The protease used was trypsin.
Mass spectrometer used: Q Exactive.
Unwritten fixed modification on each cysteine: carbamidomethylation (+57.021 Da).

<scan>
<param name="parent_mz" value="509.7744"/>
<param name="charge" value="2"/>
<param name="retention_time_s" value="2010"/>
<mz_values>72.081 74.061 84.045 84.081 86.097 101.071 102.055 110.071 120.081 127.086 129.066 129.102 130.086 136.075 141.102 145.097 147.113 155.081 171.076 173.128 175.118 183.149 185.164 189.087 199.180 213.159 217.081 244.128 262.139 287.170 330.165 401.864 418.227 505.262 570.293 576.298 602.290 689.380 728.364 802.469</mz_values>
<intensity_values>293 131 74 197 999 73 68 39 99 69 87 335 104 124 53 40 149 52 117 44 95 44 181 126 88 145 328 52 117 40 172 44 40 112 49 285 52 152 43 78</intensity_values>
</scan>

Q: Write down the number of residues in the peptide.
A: Number of residues: 10.

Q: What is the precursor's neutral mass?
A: Computed: 1017.534 Da. Method: (m/z − 1.00728) × 2.

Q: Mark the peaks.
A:
147.113 y1 +K
262.139 y2 +D
418.227 y4 +GV
505.262 y5 +S
576.298 y6 +A
689.380 y7 +I
802.469 y8 +L
217.081 b2 +TD
330.165 b3 +L
129.102 y1-18
130.086 y1-17
244.128 y2-18
74.061 a1
189.087 a2
72.081 imm(V)
84.081 imm(K-17)
86.097 imm(L/I)

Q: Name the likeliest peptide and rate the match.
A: TDLIASGVDK
Confidence: very strong, 99%

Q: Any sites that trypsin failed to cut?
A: None were missed.

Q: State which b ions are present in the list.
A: b2 and b3.

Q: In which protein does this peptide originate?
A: Major facilitator superfamily (MFS) profile domain-containing protein (PANT1444_LOCUS10284, A0A7S0EQ20), residues 47 to 56.

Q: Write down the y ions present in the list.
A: y1, y2, y4, y5, y6, y7 and y8.